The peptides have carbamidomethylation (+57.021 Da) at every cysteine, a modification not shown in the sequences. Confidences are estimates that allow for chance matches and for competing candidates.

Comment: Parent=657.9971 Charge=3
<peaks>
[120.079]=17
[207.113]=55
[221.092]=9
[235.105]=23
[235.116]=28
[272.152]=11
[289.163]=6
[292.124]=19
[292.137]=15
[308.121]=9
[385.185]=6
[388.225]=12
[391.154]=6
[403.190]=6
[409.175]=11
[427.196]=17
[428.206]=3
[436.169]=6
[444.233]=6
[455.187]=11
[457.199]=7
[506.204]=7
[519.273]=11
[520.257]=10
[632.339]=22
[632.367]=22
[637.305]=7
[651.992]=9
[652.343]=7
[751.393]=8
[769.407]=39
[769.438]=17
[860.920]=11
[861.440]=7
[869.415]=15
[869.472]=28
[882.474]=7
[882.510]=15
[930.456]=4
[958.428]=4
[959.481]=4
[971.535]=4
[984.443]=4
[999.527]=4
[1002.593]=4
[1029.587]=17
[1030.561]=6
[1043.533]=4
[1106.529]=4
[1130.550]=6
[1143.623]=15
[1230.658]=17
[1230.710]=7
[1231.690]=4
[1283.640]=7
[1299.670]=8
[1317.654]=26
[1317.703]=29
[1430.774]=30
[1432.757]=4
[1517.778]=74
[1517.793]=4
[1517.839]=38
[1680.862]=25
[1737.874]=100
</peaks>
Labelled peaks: {"120.08": "imm. F", "207.11": "a2", "221.09": "int(GY)", "235.11": "b2", "289.16": "y2", "292.12": "b3", "388.23": "y3", "427.20": "a4", "455.19": "b4", "519.27": "y4", "632.37": "y5", "637.31": "b6-H2O", "651.99": "prec-H2O^3+", "769.41": "y6", "860.92": "y15-NH3^2+", "882.51": "y7", "1029.59": "y8", "1143.62": "y9", "1230.66": "y10", "1299.67": "y11-H2O", "1317.65": "y11", "1430.77": "y12", "1517.79": "y13", "1680.86": "y14", "1737.87": "y15"}
Top candidate: SFGYSLSSNFIHLMVNR 99%
Calculated mass: 1970.9673 Da
Precursor mass error: +1.1 ppm
Share of listed intensity explained: 54%
Cleavages seen: 14 of 16
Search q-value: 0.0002
Source protein: Programmed cell death protein 6 (D915_006471, A0A4E0R6U6)
Residues: 103-119
Organism: Fasciola hepatica
Measured neutral mass: 1970.969 Da

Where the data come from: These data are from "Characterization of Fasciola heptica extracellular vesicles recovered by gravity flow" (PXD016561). Material from Fasciola hepatica was analysed. Sample details: material: extracellular vesicles from excretory-secretory products; time: adult stage, 5 h culture; extract: gravity flow dialysis isolation. The enzyme used for digestion was trypsin.